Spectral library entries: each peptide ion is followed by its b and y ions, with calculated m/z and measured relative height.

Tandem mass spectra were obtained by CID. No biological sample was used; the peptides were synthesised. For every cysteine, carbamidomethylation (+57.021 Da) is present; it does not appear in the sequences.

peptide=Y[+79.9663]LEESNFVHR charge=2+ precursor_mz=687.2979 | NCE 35
mz:312.178 int:47 y2, mz:336.682 int:6 y5^2+, mz:357.121 int:64 b2, mz:380.198 int:2 y6^2+
mz:411.246 int:51 y3, mz:444.720 int:6 y7^2+, mz:486.164 int:13 b3, mz:509.241 int:55 y8^2+
mz:558.315 int:37 y4, mz:565.783 int:27 y9^2+, mz:600.242 int:7 b9^2+, mz:615.206 int:22 b4
mz:672.358 int:52 y5, mz:702.238 int:8 b5, mz:759.390 int:100 y6, mz:816.281 int:7 b6
mz:888.432 int:99 y7, mz:963.350 int:17 b7, mz:1017.475 int:41 y8, mz:1062.418 int:16 b8
mz:1130.559 int:6 y9, mz:1199.477 int:39 b9

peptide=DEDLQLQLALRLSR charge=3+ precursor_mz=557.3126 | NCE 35
mz:245.077 int:11 b2, mz:322.714 int:4 y5^2+, mz:358.232 int:7 y6^2+, mz:360.104 int:13 b3
mz:375.235 int:2 y3, mz:414.774 int:6 y7^2+, mz:473.188 int:8 b4, mz:478.804 int:13 y8^2+
mz:531.336 int:2 y4, mz:535.346 int:23 y9^2+, mz:599.375 int:25 y10^2+, mz:601.246 int:5 b5
mz:648.351 int:3 b11^2+, mz:655.917 int:24 y11^2+, mz:704.893 int:7 b12^2+, mz:713.430 int:100 y12^2+
mz:714.330 int:30 b6, mz:748.409 int:4 b13^2+

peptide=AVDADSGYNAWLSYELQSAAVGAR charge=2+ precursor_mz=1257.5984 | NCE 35
mz:402.246 int:7 y4, mz:472.204 int:3 b5, mz:473.283 int:17 y5, mz:544.320 int:9 y6
mz:559.236 int:3 b6, mz:616.257 int:2 b7, mz:631.352 int:38 y7, mz:682.862 int:2 y13^2+
mz:759.411 int:30 y8, mz:775.902 int:2 y14^2+, mz:779.321 int:9 b8, mz:811.420 int:2 y15^2+
mz:868.442 int:2 y16^2+, mz:872.495 int:50 y9, mz:893.364 int:7 b9, mz:949.973 int:2 y17^2+
mz:964.401 int:30 b10, mz:978.484 int:4 y18^2+, mz:1001.537 int:61 y10, mz:1022.000 int:3 y19^2+
mz:1079.514 int:6 y20^2+, mz:1115.032 int:5 y21^2+, mz:1150.480 int:30 b11, mz:1164.601 int:41 y11
mz:1172.546 int:7 y22^2+, mz:1222.080 int:7 y23^2+, mz:1251.633 int:21 y12, mz:1263.564 int:2 b12
mz:1350.596 int:10 b13, mz:1364.717 int:100 y13, mz:1513.659 int:11 b14, mz:1550.796 int:90 y14
mz:1621.833 int:26 y15, mz:1642.702 int:13 b15, mz:1735.876 int:34 y16, mz:1755.786 int:13 b16
mz:1883.845 int:16 b17, mz:1898.940 int:7 y17, mz:1955.961 int:12 y18, mz:1970.877 int:5 b18

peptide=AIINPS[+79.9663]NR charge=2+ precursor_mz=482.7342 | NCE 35
mz:175.119 int:11 y1, mz:185.128 int:38 b2, mz:277.110 int:4 y4^2+, mz:289.162 int:5 y2
mz:298.213 int:28 b3, mz:334.132 int:2 y5^2+, mz:390.674 int:100 y6^2+, mz:412.255 int:63 b4
mz:447.216 int:9 y7^2+, mz:456.160 int:26 y3, mz:509.308 int:2 b5, mz:553.213 int:92 y4
mz:667.256 int:60 y5, mz:676.307 int:3 b6, mz:780.340 int:60 y6, mz:790.349 int:5 b7

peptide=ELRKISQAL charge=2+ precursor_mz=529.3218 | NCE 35
mz:203.139 int:4 y2, mz:243.134 int:16 b2, mz:364.227 int:16 b6^2+, mz:399.235 int:30 b3
mz:408.259 int:10 y7^2+, mz:418.230 int:4 y4, mz:428.256 int:14 b7^2+, mz:463.775 int:92 b8^2+
mz:464.801 int:100 y8^2+, mz:640.414 int:24 b5, mz:659.409 int:4 y6, mz:727.446 int:36 b6
mz:815.510 int:4 y7, mz:855.505 int:6 b7

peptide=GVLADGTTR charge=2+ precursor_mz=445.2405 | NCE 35
mz:157.097 int:11 b2, mz:270.181 int:33 b3, mz:341.218 int:33 b4, mz:367.196 int:100 y7^2+
mz:416.730 int:6 y8^2+, mz:434.236 int:22 y4, mz:456.245 int:11 b5, mz:513.267 int:11 b6
mz:549.263 int:50 y5, mz:620.300 int:67 y6, mz:715.362 int:11 b8, mz:733.384 int:50 y7

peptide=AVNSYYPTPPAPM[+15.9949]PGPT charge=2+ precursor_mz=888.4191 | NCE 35
mz:371.193 int:15 y4, mz:372.188 int:3 b4, mz:518.228 int:3 y5, mz:535.251 int:6 b5
mz:615.281 int:14 y6, mz:686.318 int:2 y7, mz:698.314 int:50 b6, mz:783.371 int:4 y8
mz:795.367 int:2 b7, mz:880.423 int:50 y9, mz:896.415 int:6 b8, mz:981.471 int:3 y10
mz:993.468 int:1 b9, mz:1078.524 int:100 y11, mz:1090.520 int:1 b10, mz:1161.557 int:12 b11
mz:1241.587 int:14 y12, mz:1404.650 int:2 y13, mz:1405.646 int:14 b13, mz:1559.720 int:9 b15

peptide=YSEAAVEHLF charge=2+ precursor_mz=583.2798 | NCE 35
mz:166.086 int:2 y1, mz:251.103 int:26 b2, mz:279.170 int:7 y2, mz:322.674 int:1 y5^2+
mz:358.192 int:3 y6^2+, mz:380.145 int:18 b3, mz:416.229 int:31 y3, mz:444.198 int:11 b8^2+
mz:451.182 int:37 b4, mz:458.232 int:11 y8^2+, mz:500.740 int:29 b9^2+, mz:501.748 int:13 y9^2+
mz:522.219 int:33 b5, mz:545.272 int:85 y4, mz:621.288 int:33 b6, mz:644.340 int:100 y5
mz:715.377 int:98 y6, mz:750.330 int:17 b7, mz:786.414 int:70 y7, mz:887.389 int:26 b8
mz:915.457 int:65 y8, mz:1000.473 int:39 b9, mz:1002.489 int:17 y9

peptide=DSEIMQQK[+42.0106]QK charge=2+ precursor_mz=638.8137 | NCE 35
mz:203.066 int:1 b2, mz:275.171 int:6 y2, mz:332.109 int:25 b3, mz:416.721 int:9 y6^2+
mz:445.277 int:64 y3, mz:473.263 int:13 y7^2+, mz:537.784 int:16 y8^2+, mz:573.336 int:38 y4
mz:576.233 int:31 b5, mz:581.300 int:3 y9^2+, mz:701.394 int:59 y5, mz:704.292 int:18 b6
mz:832.435 int:100 y6, mz:945.519 int:23 y7, mz:1002.456 int:15 b8, mz:1074.561 int:1 y8
mz:1130.515 int:40 b9

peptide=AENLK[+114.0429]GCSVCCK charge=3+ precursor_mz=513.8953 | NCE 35
mz:201.087 int:8 b2, mz:283.625 int:1 y4^2+, mz:307.143 int:1 y2, mz:315.130 int:4 b3
mz:327.141 int:2 y5^2+, mz:335.680 int:2 b5^2+, mz:407.156 int:4 y6^2+, mz:428.214 int:7 b4
mz:435.667 int:24 y7^2+, mz:444.206 int:4 b7^2+, mz:467.174 int:13 y3, mz:487.722 int:3 b8^2+
mz:537.256 int:2 b9^2+, mz:556.736 int:30 y8^2+, mz:566.242 int:7 y4, mz:613.278 int:15 y9^2+
mz:653.275 int:17 y5, mz:670.352 int:100 b5, mz:697.286 int:2 b11^2+, mz:727.373 int:2 b6
mz:734.821 int:2 y11^2+, mz:813.305 int:1 y6, mz:870.327 int:5 y7

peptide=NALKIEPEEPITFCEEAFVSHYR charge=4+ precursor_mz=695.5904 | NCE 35
mz:299.171 int:2 b3, mz:448.248 int:3 b8^2+, mz:504.749 int:2 y8^2+, mz:512.769 int:13 b9^2+
mz:515.898 int:1 y12^3+, mz:540.350 int:1 b5, mz:553.593 int:2 y13^3+, mz:561.295 int:3 b10^2+
mz:562.273 int:2 y4, mz:585.943 int:100 y14^3+, mz:617.838 int:2 b11^2+, mz:628.958 int:6 y15^3+
mz:649.285 int:6 y10^2+, mz:668.361 int:2 b12^2+, mz:669.393 int:11 b6, mz:704.323 int:8 y17^3+
mz:722.819 int:10 y11^2+, mz:773.343 int:21 y12^2+, mz:821.911 int:1 b14^2+, mz:827.730 int:9 y20^3+
mz:829.885 int:7 y13^2+, mz:865.425 int:54 y21^3+, mz:869.081 int:1 b22^3+, mz:878.412 int:78 y14^2+
mz:879.447 int:27 y7, mz:886.432 int:2 b15^2+, mz:889.104 int:3 y22^3+, mz:895.488 int:7 b8
mz:942.933 int:11 y15^2+, mz:1007.454 int:2 y16^2+, mz:1008.490 int:2 y8, mz:1024.531 int:19 b9

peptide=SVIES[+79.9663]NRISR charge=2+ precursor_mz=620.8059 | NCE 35
mz:175.119 int:4 y1, mz:187.108 int:6 b2, mz:262.151 int:24 y2, mz:300.192 int:7 b3
mz:323.193 int:14 y5^2+, mz:375.235 int:11 y3, mz:406.692 int:14 y6^2+, mz:429.234 int:45 b4
mz:433.692 int:3 b7^2+, mz:471.214 int:7 y7^2+, mz:490.234 int:5 b8^2+, mz:527.756 int:100 y8^2+
mz:531.336 int:14 y4, mz:533.750 int:28 b9^2+, mz:577.290 int:19 y9^2+, mz:596.233 int:4 b5
mz:645.379 int:32 y5, mz:710.276 int:3 b6, mz:812.377 int:44 y6, mz:866.377 int:16 b7
mz:941.420 int:16 y7, mz:979.461 int:20 b8, mz:1054.504 int:17 y8, mz:1066.493 int:8 b9

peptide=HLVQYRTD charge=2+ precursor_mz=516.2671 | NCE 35
mz:235.092 int:2 y2, mz:251.150 int:40 b2, mz:350.219 int:6 b3, mz:391.194 int:3 y3
mz:399.224 int:8 b6^2+, mz:447.738 int:3 y7^2+, mz:449.748 int:9 b7^2+, mz:478.277 int:4 b4
mz:554.257 int:7 y4, mz:641.341 int:1 b5, mz:682.315 int:26 y5, mz:781.384 int:100 y6
mz:894.468 int:23 y7